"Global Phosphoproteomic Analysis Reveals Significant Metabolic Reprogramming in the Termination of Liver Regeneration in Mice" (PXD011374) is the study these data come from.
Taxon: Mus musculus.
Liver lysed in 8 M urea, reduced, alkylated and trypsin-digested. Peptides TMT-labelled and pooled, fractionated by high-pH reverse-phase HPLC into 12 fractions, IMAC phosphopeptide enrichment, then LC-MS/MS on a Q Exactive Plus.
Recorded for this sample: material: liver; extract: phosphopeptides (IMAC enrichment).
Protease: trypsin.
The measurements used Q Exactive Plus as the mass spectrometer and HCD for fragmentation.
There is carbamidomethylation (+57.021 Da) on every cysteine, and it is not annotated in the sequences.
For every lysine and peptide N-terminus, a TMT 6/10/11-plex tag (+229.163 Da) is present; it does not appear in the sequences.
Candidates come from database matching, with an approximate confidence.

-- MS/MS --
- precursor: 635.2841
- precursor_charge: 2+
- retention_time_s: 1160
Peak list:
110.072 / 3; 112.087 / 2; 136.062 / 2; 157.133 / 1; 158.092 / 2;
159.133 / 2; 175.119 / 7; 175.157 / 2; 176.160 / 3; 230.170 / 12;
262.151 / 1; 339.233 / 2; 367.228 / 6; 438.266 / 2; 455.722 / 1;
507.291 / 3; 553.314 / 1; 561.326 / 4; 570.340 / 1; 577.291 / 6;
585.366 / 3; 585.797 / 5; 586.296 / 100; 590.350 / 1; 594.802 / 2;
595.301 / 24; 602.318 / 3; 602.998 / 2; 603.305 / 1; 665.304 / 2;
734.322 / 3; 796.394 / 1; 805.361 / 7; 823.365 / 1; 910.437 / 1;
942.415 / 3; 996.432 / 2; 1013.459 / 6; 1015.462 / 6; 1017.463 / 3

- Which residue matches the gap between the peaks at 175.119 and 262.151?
  The two peaks differ by 87.032; this matches serine (S), residue mass 87.032.

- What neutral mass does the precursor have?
  With 1.00728 as the proton mass, (m/z − 1.00728) × 2 = 1268.554 Da.

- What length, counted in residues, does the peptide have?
  A total of 9 residues.

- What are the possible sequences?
  HAS[Phospho]MSANSR
Chance of being right: 0.98

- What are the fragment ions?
  110.072 is immonium H | 112.087 is immonium R-NH3 | 158.092 is y1-NH3 | 175.119 is y1 | 230.170 is whole tag | 262.151 is y2 | 339.233 is a1 | 367.228 is b1 | 438.266 is b2 | 455.722 is b7-H3PO4^2 | 507.291 is b3-H3PO4 | 586.296 is precursor-H3PO4^2 | 665.304 is y6 | 734.322 is y7-H3PO4 | 796.394 is b6-H3PO4 | 805.361 is y8-H3PO4 | 910.437 is b7-H3PO4